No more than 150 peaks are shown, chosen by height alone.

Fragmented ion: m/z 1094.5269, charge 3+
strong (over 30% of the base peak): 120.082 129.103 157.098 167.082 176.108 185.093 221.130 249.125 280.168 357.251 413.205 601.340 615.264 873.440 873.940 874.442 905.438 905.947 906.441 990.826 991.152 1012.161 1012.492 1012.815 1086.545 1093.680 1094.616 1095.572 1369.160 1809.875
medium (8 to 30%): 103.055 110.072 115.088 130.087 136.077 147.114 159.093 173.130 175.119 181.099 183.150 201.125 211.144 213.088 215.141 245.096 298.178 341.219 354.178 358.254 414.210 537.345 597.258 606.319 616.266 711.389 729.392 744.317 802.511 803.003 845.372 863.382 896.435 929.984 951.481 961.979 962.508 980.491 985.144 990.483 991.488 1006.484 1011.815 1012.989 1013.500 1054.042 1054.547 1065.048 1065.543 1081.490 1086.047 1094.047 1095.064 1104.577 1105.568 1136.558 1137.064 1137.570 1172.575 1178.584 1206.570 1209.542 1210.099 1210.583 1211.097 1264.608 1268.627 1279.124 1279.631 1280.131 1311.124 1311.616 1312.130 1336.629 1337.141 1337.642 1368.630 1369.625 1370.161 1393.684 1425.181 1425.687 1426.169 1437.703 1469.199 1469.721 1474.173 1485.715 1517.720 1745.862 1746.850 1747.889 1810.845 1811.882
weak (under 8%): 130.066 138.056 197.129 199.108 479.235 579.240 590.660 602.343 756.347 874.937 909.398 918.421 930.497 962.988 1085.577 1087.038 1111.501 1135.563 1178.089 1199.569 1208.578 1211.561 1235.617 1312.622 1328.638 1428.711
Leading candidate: FTPSLDSDFTFTLPAGQKEC[Carbamidomethyl]FYQPM[Oxidation]PLK
Confidence: 90%
Modifications: carbamidomethylation on C20 and oxidation on M25
Chemical formula: C151H221N33O45S2
Precursor mass error: +3.9 ppm
Share of listed intensity explained: 48%
Cleavages seen: 14 of 27
Stretches of unproven order: F1-T2, P3-S4, S7-D8, F11-T12, P14-E19, C20-Y22, P24-M25, P26-L27
What each peak is: 120.082 [imm F] | 129.103 [y1-H2O] | 130.087 [y1-NH3] | 136.077 [imm Y] | 147.114 [y1] | 221.130 [a2] | 249.125 [b2] | 280.168 [internal PSL-H2O] | 298.178 [internal PSL] | 354.178 [internal PAGQ] | 357.251 [y3] | 358.254 [y3 iso1] | 413.205 [internal PSLD] | 414.210 [internal PSLD iso1] | 537.345 [y5-CH4SO] | 601.340 [y5] | 602.343 [y5 iso1] | 615.264 [internal PSLDSD] | 616.266 [internal PSLDSD iso1] | 729.392 [y6] | 845.372 [b8-H2O] | 863.382 [b8] | 873.440 [y15-CH4SO++] | 873.940 [y15-CH4SO++ iso1] | 874.442 [y15-CH4SO++ iso2] | 874.937 [y15-CH4SO++ iso3] | 896.435 [y15-H2O++] | 905.438 [y15++] | 905.947 [y15++ iso1] | 906.441 [y15++ iso2] | 929.984 [y16-CH4SO++] | 961.979 [y16++] | 1011.815 [y26+++] | 1054.042 [y18-CH4SO++] | 1086.047 [y18++] | 1086.545 [y18++ iso1] | 1087.038 [y18++ iso2] | 1111.501 [b10] | 1135.563 [y9-CH4SO] | 1136.558 [y19++] | 1137.064 [y19++ iso1] | 1137.570 [y19++ iso2] | 1199.569 [y9] | 1210.099 [y20++] | 1264.608 [y10-CH4SO] | 1279.124 [y22-CH4SO++] | 1279.631 [y22-CH4SO++ iso1] | 1280.131 [y22-CH4SO++ iso2] | 1311.124 [y22++] | 1311.616 [y22++ iso1] | 1368.630 [y23++] | 1425.181 [y24++] | 1425.687 [y24++ iso1] | 1809.875 [y15]

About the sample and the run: Sample from Homo sapiens. Recorded for this sample: material: cell line; strain: IOSE397. MS/MS fragmentation: HCD.